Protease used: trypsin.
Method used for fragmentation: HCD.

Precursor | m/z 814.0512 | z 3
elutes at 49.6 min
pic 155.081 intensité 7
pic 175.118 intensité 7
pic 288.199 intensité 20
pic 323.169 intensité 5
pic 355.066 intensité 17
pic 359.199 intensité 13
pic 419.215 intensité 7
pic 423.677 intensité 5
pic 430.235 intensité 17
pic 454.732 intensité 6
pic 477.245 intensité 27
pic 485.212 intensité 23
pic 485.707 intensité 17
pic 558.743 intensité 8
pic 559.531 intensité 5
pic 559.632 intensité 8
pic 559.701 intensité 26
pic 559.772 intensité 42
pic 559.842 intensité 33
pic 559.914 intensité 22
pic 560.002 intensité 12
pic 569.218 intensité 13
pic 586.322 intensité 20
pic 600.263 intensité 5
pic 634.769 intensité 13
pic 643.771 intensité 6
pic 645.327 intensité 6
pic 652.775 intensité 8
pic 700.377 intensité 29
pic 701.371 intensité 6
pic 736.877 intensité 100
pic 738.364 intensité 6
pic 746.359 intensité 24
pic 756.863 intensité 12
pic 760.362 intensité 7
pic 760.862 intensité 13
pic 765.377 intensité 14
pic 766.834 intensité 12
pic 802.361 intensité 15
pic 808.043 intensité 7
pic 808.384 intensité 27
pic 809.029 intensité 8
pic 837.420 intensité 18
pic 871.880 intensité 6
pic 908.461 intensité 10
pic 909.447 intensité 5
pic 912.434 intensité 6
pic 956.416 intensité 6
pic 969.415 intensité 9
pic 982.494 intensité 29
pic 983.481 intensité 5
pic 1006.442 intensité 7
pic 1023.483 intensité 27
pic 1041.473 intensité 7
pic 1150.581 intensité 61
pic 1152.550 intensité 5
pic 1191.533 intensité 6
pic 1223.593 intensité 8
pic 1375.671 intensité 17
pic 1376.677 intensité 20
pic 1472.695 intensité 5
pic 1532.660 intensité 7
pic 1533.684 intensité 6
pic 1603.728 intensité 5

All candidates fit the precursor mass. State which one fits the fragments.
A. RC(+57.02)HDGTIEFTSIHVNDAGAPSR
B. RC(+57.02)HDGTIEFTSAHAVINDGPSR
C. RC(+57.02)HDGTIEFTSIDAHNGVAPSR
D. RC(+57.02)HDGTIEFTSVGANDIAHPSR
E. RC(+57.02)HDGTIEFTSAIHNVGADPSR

Option C, RC(+57.02)HDGTIEFTSIDAHNGVAPSR.

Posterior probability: 99%
Fragment annotation: 175.118 -> y1 | 359.199 -> y3 | 419.215 -> y8++ | 430.235 -> y4 | 454.732 -> y9++ | 485.212 -> b8++ | 558.743 -> b9++ | 559.772 -> y11-H2O++ | 569.218 -> b4 | 586.322 -> y6 | 600.263 -> b10-H2O++ | 643.771 -> b11-H2O++ | 652.775 -> b11++ | 700.377 -> y7 | 766.834 -> b13++ | 802.361 -> b14++ | 808.043 -> parent-H2O+++ | 837.420 -> y8 | 908.461 -> y9 | 956.416 -> b17++ | 969.415 -> b8 | 1006.442 -> y10-NH3 | 1023.483 -> y10 | 1041.473 -> b19++ | 1223.593 -> y12 | 1532.660 -> b13